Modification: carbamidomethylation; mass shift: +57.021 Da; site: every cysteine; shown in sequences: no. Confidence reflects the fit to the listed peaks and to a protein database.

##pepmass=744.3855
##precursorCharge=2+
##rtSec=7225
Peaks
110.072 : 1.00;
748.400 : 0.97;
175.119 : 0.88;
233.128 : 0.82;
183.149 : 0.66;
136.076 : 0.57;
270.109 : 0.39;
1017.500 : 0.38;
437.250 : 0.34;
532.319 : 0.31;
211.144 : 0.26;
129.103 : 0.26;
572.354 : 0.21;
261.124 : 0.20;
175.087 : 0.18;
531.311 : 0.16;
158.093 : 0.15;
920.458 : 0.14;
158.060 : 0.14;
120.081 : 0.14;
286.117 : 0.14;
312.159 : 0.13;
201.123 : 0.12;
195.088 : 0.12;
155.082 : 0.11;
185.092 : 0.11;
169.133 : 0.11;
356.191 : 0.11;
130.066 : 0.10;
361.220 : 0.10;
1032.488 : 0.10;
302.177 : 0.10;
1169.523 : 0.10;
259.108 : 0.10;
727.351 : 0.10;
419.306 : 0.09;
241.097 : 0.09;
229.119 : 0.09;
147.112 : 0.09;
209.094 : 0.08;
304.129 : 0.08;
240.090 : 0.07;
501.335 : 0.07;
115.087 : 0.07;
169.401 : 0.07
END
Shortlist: {"PLPYPGDPVDVYR": 0.99}
Molecular formula: C70H102N16O20
Backbone bonds with an ion: 5 of 12
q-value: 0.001
Taxon: Chlamydomonas reinhardtii
Observed mass: 1486.756 Da
Residues the ladder does not order: P1-L2, P3-Y4, P5-D7, P8-D10, V11-Y12
Peak labels: 175.12 y1, 437.25 y3, 748.40 y6, 1017.50 y9, 211.14 b2, 158.09 y1-17, 183.15 a2, 155.08 int. PG, 233.13 int. PY-28, 261.12 int. PY, 270.11 int. PGD, 136.08 immonium Y

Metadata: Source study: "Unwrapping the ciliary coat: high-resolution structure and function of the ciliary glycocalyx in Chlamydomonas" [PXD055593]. The sample comes from Chlamydomonas reinhardtii. The sample: strain: M32; genotype: wild type; material: isolated cilia. The enzyme used for digestion was trypsin. Spectra from Q Exactive HF, fragmentation method HCD.